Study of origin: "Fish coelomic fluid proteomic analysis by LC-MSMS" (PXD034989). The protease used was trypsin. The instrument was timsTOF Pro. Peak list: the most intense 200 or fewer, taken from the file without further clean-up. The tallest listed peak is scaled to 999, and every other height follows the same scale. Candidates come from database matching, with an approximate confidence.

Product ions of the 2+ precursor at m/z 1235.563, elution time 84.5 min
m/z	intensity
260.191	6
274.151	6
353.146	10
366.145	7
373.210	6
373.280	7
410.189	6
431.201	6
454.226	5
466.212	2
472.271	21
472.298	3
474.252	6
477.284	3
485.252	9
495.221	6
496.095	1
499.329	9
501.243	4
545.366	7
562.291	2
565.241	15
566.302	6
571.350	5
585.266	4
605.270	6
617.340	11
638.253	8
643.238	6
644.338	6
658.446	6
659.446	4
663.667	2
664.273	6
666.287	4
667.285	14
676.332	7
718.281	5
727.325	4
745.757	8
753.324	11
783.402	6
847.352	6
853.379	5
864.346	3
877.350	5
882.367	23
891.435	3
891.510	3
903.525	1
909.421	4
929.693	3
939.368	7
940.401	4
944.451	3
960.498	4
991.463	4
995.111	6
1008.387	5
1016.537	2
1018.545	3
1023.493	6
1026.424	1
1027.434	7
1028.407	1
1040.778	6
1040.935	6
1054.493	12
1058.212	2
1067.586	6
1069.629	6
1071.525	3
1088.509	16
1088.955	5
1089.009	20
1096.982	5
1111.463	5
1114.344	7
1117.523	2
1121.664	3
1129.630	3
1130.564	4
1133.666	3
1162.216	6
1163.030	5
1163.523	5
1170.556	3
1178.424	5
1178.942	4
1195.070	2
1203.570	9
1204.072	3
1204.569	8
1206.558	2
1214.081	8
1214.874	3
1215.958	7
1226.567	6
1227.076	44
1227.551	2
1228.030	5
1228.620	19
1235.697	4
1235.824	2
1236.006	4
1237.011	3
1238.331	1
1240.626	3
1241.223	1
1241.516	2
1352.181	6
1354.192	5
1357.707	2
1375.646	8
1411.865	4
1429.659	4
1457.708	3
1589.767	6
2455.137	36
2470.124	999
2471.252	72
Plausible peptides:
#1 FM[+15.9949]AQATSEGSSEYYEDLATLLK - weak
Fragment matches: 366.145 is b3, 373.280 is y3, 501.243 is b5-CH4SO, 545.366 is y5, 565.241 is b5, 658.446 is y6, 659.446 is y6+i, 666.287 is b6, 753.324 is b7, 864.346 is b8-H2O, 882.367 is b8, 944.451 is y17-H2O²⁺, 1026.424 is b10, 1088.509 is y20²⁺, 1089.009 is y20²⁺+i, 1203.570 is p-CH4SO²⁺, 1204.072 is p-CH4SO²⁺+i, 1226.567 is p-H2O²⁺, 1227.076 is p-NH3²⁺, 1357.707 is y11, 2470.124 is p